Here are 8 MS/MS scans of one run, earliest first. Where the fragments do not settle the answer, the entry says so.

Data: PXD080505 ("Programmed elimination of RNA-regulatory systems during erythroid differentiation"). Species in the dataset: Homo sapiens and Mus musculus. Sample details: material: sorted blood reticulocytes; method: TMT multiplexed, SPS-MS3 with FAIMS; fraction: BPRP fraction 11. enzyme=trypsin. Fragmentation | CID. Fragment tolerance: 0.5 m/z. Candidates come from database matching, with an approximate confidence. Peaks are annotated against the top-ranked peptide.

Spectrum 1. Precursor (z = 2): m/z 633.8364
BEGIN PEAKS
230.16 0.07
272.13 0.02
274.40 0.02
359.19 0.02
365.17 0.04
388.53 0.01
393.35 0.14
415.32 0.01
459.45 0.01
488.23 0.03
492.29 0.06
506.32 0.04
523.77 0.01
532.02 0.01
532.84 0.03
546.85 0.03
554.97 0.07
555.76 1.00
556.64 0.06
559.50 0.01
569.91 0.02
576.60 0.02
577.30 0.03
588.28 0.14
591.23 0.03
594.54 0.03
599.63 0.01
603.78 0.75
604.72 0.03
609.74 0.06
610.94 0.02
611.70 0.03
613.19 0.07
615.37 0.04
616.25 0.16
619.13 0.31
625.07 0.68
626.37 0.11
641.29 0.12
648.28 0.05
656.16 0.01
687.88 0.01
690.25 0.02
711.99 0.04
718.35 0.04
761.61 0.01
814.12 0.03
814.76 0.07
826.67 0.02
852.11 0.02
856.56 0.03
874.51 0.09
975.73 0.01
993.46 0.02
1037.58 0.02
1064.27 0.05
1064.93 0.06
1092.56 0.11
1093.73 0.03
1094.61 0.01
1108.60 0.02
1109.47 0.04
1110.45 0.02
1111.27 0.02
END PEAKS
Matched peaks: {"555.76": "y5", "625.07": "precursor-H2O(2+)", "393.35": "b1", "641.29": "b3", "626.37": "y6", "1092.56": "b8", "874.51": "y8", "613.19": "a3", "556.64": "y5+i", "365.17": "a1", "1093.73": "b8+i", "856.56": "y8-H2O"}
Interpretation: [TMT6plex]-YPEAPPSVR with a sodium ion in place of a proton (+21.982 Da); the site is not settled
Chance of being right: 90%
Lower-ranked matches: none found
Precursor neutral mass: 1265.658 Da

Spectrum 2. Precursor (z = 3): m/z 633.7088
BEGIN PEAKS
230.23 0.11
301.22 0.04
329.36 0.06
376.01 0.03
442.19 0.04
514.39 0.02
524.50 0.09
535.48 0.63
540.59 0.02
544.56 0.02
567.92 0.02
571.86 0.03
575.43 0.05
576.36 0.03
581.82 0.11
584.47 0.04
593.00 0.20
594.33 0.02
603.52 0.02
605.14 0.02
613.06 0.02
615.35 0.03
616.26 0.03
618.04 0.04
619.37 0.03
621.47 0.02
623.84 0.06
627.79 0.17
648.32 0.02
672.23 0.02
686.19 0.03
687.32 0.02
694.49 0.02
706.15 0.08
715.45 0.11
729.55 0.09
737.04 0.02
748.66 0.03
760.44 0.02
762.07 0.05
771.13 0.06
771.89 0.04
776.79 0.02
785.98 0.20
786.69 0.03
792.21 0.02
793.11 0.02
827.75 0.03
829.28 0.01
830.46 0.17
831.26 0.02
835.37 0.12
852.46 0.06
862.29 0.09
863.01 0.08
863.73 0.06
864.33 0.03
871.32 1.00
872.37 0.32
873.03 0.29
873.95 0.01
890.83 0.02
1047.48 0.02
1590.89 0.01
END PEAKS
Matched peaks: {"593.00": "y6(2+)", "785.98": "y10(2+)", "627.79": "precursor-H2O(3+)", "715.45": "b5", "524.50": "y5(2+) or y10(3+)", "729.55": "y9(2+)", "706.15": "b9(2+)", "852.46": "b6", "329.36": "b1", "442.19": "b2", "301.22": "a1", "686.19": "y8(2+)"}
Interpretation: [TMT6plex]-VLSGEDK[TMT6plex]SNIK[TMT6plex] with a sodium ion in place of a proton (+21.982 Da); the site is not settled
Chance of being right: 90%
Lower-ranked matches: none found
Precursor neutral mass: 1898.105 Da

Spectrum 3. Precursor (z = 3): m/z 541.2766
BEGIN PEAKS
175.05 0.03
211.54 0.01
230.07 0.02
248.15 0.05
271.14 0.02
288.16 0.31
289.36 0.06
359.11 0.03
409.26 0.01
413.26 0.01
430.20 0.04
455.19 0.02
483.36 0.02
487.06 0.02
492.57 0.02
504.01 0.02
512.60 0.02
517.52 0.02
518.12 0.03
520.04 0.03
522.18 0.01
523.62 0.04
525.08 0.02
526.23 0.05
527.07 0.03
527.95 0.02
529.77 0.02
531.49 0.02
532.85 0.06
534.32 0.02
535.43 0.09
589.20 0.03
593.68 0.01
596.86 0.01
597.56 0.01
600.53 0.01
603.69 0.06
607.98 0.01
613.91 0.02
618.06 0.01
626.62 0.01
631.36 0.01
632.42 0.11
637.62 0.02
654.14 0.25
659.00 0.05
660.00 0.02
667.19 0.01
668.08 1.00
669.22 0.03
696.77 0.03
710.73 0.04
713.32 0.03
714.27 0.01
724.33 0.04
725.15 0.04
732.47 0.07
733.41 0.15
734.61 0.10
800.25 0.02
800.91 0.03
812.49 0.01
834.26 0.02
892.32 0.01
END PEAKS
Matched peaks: {"668.08": "b10(2+)", "288.16": "y2", "654.14": "y5", "632.42": "y11(2+)", "535.43": "precursor-H2O(3+)", "526.23": "y4", "724.33": "b11(2+)", "430.20": "b2", "713.32": "b4", "175.05": "y1", "359.11": "b1", "455.19": "y8(2+)", "714.27": "b4+i"}
Interpretation: [TMT6plex]-EAPWPSAQSEIR + a sodium ion in place of a proton (+21.982 Da) (site open)
Chance of being right: 90%
Lower-ranked matches: none found
Precursor neutral mass: 1620.808 Da

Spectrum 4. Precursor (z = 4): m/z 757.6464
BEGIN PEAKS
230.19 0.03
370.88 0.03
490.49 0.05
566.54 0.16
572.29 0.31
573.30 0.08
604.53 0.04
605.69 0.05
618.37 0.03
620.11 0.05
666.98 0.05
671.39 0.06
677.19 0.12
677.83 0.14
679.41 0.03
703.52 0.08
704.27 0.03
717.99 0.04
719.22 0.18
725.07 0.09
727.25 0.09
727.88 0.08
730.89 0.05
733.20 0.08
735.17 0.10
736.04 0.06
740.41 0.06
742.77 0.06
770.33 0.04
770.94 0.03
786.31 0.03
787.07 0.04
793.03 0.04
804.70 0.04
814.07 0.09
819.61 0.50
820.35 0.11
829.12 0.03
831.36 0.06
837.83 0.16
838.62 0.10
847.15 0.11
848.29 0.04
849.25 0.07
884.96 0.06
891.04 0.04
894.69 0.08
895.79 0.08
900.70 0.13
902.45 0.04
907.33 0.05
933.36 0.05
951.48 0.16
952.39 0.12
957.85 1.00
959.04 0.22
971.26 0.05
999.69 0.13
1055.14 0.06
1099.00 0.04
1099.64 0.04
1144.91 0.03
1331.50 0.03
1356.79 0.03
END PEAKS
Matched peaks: {"819.61": "y17(3+)", "572.29": "b3", "719.22": "y4", "566.54": "y10(3+)", "900.70": "y19(3+)", "999.69": "y13(2+) or y6", "733.20": "y15(3+)", "573.30": "b3+i", "849.25": "y10(2+)", "671.39": "b4", "831.36": "b5", "971.26": "y12(2+)", "1099.00": "y15(2+)", "902.45": "b6", "1331.50": "b10", "1356.79": "y7", "618.37": "y3"}
Interpretation: [TMT6plex]-VQDVC[Carbamidomethyl]AQGEDILNK[TMT6plex]EETQNK[TMT6plex] and a sodium ion in place of a proton (+21.982 Da), position not fixed by the fragments
Chance of being right: 90%
Lower-ranked matches: none found
Taxon: Mus musculus
Precursor neutral mass: 3026.556 Da

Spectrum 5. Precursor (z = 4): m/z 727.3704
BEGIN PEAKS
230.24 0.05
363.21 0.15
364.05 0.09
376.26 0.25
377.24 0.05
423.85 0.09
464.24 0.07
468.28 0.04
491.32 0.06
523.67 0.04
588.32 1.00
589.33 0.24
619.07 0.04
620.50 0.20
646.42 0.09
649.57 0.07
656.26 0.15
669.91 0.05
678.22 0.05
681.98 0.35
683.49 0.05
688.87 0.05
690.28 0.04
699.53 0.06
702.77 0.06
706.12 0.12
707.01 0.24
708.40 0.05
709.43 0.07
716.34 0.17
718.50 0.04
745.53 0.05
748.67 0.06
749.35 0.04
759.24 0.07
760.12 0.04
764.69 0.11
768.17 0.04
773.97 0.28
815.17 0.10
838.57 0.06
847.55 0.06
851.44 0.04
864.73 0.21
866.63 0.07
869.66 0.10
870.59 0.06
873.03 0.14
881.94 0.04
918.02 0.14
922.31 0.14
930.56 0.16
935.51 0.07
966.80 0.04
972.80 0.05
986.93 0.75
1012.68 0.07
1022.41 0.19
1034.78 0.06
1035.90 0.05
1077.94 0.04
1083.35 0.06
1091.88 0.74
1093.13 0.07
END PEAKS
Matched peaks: {"588.32": "y3", "986.93": "b16(2+)", "1091.88": "b18(2+)", "681.98": "y16(3+)", "376.26": "y1", "589.33": "y3+i", "620.50": "y14(3+)", "1022.41": "y16(2+)", "363.21": "y4(2+)", "922.31": "b15(2+)", "815.17": "y20(3+)", "646.42": "y9(2+)", "935.51": "y6", "464.24": "b2", "491.32": "y2", "748.67": "y11(2+)", "838.57": "y5", "377.24": "y1+i", "708.40": "y4-NH3"}
Interpretation: [TMT6plex]-YAPTTTPSPEDGFEVQPLHPDK[TMT6plex] with a sodium ion in place of a proton (+21.982 Da) (unlocalised)
Chance of being right: 90%
Lower-ranked matches: none found
Taxon: Mus musculus
Precursor neutral mass: 2905.452 Da

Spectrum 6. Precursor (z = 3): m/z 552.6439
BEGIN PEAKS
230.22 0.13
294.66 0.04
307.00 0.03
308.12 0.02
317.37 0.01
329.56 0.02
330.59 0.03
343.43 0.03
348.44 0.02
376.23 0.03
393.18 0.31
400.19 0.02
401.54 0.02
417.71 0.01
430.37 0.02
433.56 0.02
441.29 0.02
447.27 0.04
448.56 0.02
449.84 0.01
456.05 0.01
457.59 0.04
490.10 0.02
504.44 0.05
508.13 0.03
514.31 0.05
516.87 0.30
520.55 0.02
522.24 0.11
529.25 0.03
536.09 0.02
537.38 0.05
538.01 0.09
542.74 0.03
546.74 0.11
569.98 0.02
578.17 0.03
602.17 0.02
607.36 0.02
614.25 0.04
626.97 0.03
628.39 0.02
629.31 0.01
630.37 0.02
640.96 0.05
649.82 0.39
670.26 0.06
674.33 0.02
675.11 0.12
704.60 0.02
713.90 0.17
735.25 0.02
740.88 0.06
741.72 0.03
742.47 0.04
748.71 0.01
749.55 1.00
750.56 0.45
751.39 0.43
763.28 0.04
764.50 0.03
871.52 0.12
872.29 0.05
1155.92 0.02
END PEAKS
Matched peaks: {"546.74": "precursor-H2O(3+)", "514.31": "y6(2+)", "640.96": "b9(2+)", "504.44": "b7(2+)", "742.47": "b5", "447.27": "b6(2+)", "763.28": "y4", "376.23": "y1"}
Interpretation: [TMT6plex]-SLAQLENLC[Carbamidomethyl]K[TMT6plex] with a sodium ion in place of a proton (+21.982 Da); the site is not settled
Chance of being right: 40%
Lower-ranked matches: something unlisted (60%)
Precursor neutral mass: 1654.910 Da

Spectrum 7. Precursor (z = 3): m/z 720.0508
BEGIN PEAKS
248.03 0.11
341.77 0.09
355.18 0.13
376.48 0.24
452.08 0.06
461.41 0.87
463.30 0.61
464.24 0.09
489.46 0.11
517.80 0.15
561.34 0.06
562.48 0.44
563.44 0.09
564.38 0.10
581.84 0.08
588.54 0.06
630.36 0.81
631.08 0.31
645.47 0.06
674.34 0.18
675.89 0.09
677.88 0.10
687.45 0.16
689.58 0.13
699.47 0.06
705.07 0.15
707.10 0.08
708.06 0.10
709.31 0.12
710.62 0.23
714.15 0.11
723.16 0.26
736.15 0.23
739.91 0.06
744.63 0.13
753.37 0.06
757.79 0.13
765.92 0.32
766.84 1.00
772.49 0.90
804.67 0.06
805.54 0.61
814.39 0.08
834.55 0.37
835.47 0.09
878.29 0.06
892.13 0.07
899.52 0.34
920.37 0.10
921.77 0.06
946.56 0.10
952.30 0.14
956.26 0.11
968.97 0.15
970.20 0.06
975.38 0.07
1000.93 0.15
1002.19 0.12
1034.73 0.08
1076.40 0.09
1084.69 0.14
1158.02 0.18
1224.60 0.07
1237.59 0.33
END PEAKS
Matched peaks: {"772.49": "y11(2+)", "630.36": "b8(2+)", "899.52": "y6", "723.16": "y10(2+)", "376.48": "y1", "736.15": "b10(2+)", "687.45": "y4", "489.46": "y2", "892.13": "b13(2+)", "588.54": "y3"}
Interpretation: [TMT6plex]-HFTVMNYDPDVVLK[TMT6plex] and a sodium ion in place of a proton (+21.982 Da), position not fixed by the fragments
Chance of being right: 90%
Lower-ranked matches: none found
Precursor neutral mass: 2157.131 Da

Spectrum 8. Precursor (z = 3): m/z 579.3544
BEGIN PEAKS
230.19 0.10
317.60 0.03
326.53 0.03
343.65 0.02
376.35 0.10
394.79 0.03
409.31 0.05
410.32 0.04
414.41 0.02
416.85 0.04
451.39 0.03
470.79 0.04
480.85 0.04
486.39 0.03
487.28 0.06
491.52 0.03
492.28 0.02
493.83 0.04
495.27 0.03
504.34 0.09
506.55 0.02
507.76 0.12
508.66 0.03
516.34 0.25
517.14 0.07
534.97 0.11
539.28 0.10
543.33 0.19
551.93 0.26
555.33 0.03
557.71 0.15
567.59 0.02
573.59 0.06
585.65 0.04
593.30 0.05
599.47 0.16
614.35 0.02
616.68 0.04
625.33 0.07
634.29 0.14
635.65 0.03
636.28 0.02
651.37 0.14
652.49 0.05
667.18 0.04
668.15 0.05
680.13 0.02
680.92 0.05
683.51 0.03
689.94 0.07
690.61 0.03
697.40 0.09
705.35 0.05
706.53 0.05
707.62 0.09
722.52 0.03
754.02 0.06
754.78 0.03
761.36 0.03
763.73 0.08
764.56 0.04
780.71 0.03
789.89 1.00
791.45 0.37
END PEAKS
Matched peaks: {"599.47": "b8(2+)", "376.35": "y1", "539.28": "y2", "697.40": "y9(2+)", "683.51": "b4"}
Interpretation: [TMT6plex]-LVQLILHEYK[TMT6plex], carrying a sodium ion in place of a proton (+21.982 Da) at an undetermined site
Chance of being right: 40%
Lower-ranked matches: something unlisted (60%)
Precursor neutral mass: 1735.041 Da